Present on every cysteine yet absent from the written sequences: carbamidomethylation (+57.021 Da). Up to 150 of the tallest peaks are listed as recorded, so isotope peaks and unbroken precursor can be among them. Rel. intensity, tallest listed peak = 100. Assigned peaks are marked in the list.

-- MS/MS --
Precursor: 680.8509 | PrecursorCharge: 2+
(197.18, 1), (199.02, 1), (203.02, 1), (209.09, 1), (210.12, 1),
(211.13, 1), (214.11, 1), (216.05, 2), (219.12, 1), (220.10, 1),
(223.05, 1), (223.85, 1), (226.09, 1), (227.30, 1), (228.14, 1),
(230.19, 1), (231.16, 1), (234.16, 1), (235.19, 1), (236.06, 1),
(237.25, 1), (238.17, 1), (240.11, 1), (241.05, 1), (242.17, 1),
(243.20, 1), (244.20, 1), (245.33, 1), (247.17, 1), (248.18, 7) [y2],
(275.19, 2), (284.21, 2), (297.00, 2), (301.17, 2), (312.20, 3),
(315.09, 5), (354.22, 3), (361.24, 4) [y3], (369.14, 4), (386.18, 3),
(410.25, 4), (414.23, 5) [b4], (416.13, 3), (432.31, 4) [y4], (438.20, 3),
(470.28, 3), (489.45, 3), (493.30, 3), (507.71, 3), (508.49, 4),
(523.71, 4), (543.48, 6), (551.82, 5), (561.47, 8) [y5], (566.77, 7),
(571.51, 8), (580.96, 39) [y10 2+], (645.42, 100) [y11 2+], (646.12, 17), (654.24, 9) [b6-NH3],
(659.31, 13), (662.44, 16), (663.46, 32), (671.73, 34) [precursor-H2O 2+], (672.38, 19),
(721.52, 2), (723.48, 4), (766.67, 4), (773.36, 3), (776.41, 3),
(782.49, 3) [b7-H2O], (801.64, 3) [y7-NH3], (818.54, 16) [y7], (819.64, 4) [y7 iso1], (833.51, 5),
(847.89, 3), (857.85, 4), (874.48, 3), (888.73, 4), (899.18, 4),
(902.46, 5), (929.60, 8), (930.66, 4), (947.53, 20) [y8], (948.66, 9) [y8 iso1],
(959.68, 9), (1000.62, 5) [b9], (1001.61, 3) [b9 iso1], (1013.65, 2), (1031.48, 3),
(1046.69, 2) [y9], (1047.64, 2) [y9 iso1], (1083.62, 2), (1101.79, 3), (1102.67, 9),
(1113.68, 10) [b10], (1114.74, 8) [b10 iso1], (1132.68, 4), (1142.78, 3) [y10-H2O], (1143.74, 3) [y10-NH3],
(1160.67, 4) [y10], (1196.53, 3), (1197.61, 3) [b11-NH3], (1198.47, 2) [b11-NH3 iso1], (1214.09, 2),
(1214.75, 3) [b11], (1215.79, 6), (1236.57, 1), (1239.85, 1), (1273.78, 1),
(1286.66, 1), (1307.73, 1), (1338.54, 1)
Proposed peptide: AENVEKEEAITK
Confidence in the match: very high
Chemical formula: C57H97N15O23
Calculated mass: 1359.6882 Da
Precursor mass error: -0.7 ppm
Backbone bonds with an ion: 10 of 11
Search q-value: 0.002
Measured neutral mass: 1359.687 Da
Residues the ladder does not order: K6-E7

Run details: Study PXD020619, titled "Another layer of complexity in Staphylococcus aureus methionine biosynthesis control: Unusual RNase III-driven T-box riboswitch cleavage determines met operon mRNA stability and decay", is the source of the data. The sample was sourced from Staphylococcus aureus subsp. aureus str. Newman. Sample conditions: strain: Newman; material: cells; medium: chemically defined medium without methionine; treatment: methionine addition after methionine deprivation; dose: 10 mM methionine. The proteins underwent trypsin digestion. Fragments were measured at unit resolution, so match them within 0.5 m/z.